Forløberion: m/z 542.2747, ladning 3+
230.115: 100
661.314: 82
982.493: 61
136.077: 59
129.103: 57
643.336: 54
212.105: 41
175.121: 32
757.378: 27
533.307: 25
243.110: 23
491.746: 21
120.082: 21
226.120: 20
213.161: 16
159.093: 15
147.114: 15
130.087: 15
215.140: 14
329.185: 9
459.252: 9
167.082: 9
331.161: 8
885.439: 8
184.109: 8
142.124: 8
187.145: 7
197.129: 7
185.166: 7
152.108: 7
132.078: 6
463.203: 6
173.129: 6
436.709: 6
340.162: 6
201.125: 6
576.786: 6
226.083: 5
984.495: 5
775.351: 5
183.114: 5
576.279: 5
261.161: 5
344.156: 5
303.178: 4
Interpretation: LTNQWPQNPSHFR
P(correct): 0.99
Close rivals: n/a
Modified residues: none | Error: +7.2 ppm | Share of listed intensity explained: 44% | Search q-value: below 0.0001 | Observed mass: 1623.802 Da | Order taken from the database: L1-T2, Q4-W5, P9-S10, H11-F12
Marked peaks:
| m/z | ion |
|---|---|
| 661.314 | PQNPSH internal |
| 982.493 | b8 |
| 643.336 | y5 |
| 175.121 | y1 |
| 757.378 | y6 |
| 491.746 | y8++ |
| 120.082 | F immonium |
| 159.093 | W immonium |
| 215.140 | b2 |
| 329.185 | b3 |
| 459.252 | y3 |
| 885.439 | y7 |
| 187.145 | a2 |
| 197.129 | b2-H2O |
| 340.162 | PQN internal |
| 576.786 | y9-NH3++ 13C |
| 576.279 | y9-NH3++ |

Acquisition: Sample from Arabidopsis thaliana. Sample details: strain: Col-0; genotype: wild type; material: seedlings (cotyledons); treatment: lincomycin; time: 6 days after sowing; extract: soluble protein fraction. The protease here was trypsin. The spectra were recorded on Q Exactive.